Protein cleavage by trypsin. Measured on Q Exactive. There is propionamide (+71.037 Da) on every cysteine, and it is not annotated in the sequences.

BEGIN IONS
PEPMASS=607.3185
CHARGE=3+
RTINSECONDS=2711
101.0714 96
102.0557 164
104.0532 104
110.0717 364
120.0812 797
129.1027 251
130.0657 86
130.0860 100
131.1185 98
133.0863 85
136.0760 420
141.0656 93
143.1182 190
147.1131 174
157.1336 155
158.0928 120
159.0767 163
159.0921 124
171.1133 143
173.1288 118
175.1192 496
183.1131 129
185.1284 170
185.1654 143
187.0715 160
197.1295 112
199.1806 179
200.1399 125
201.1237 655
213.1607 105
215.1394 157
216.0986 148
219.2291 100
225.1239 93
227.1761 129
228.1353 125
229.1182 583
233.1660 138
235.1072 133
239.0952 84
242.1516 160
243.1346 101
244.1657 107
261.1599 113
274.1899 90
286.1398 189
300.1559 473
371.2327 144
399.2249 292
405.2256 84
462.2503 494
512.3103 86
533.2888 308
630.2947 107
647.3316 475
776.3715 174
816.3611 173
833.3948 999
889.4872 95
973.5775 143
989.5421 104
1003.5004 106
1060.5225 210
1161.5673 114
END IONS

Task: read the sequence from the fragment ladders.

Neutral mass 1818.934 Da (precursor m/z 607.3185, 3+).

y-ion series, C-terminus onward, starting at 19.018 (water plus a proton):
y1 175.1192: +156.1014 = R
y2 274.1899: +99.0707 = V
y3 405.2256: +131.0357 = M
y4 462.2503: +57.0247 = G
y5 533.2888: +71.0385 = A
y6 647.3316: +114.0428 = N
y7 776.3715: +129.0399 = E
y8 833.3948: +57.0233 = G
y10 1003.5004: +170.1056 = possibly A + V, or G + L/I
y11 1060.5225: +57.0221 = G
y12 1161.5673: +101.0448 = T
The gap from the last y ion to the whole peptide (MH+) is 658.37, which corresponds to an unassigned stretch

The b series goes from the N-terminus, and its starting value is a proton (1.007):
b2 229.1182: +228.1109 = possibly D + L/I, or E + V, or M + P
b3 300.1559: +71.0377 = A
b4 399.2249: +99.0690 = V
b5 512.3103: +113.0854 = L/I

Between the cleavages of b 512.3103 and y 1161.5673, by the precursor mass: 147.07 = F

The steps fix [228.1109]AVLFTG[170.1056]GENAGMVR, where a mass stands for residues that they leave open. Mass does not tell L from I, so L stands for either.

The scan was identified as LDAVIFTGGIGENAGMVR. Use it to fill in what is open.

LD weighs 228.111, for the gap of 228.1109.
GI weighs 170.106, for the gap of 170.1056.
Whole peptide: calculated 1818.930 Da, measured 1818.934.

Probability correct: 0.99
Ion assignments:
mz,ion
175.12,y1+
274.19,y2+
405.23,y3+
462.25,y4+
533.29,y5+
647.33,y6+
776.37,y7+
833.39,y8+
1003.50,y10+
1060.52,y11+
1161.57,y12+
229.12,b2+
300.16,b3+
399.22,b4+
512.31,b5+
158.09,y1-NH3+
816.36,y8-NH3+
201.12,a2+
371.23,a4+
141.07,internal-TG-H2O
143.12,internal-AV-CO
159.08,internal-TG
171.11,internal-AV
185.17,internal-VI-CO
187.07,internal-DA
213.16,internal-VI
216.10,internal-TGG
228.14,internal-GGI
233.17,internal-IF-CO
261.16,internal-IF
286.14,internal-DAV
102.06,imm(E)
104.05,imm(M)
120.08,imm(F)